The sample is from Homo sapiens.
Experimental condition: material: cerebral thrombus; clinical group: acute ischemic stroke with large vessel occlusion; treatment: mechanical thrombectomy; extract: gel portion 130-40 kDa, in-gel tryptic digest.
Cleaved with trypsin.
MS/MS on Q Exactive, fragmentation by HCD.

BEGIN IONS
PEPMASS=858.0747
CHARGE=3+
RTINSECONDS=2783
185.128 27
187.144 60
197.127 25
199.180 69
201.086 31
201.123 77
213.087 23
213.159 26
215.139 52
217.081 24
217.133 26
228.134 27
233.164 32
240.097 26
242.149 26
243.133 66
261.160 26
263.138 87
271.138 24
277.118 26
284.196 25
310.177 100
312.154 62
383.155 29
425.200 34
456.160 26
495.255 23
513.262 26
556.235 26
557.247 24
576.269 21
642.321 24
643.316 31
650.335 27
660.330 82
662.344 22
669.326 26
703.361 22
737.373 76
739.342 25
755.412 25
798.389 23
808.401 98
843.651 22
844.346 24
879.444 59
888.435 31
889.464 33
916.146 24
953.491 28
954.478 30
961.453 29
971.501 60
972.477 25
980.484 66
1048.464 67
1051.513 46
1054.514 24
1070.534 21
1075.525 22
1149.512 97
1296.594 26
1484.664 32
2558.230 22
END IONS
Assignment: QAAELFLDTVSTFTSYELMDYK
Match probability: 99%
Mods: none | Molecular formula: C117H174N24O39S | Precursor error: -2.6 ppm | Matched intensity: 33% | Cleavages seen: 12 of 21 | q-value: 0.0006 | Protein match: 26S proteasome non-ATPase regulatory subunit 6 (PSMD6, Q15008) | Residues: 196-217 | Protein's organism: Homo sapiens
Matched peaks:
271.138: b3
310.177: y2
383.155: b4-NH3
425.200: y3
495.255: b5-H2O
513.262: b5
556.235: y4
642.321: b6-H2O
643.316: b6-NH3
660.330: b6
669.326: y5
755.412: b7-H2O
888.435: b8
971.501: b9-H2O
972.477: b9-NH3
1048.464: y8
1070.534: b10-H2O
1149.512: y9
1296.594: y10
1484.664: y12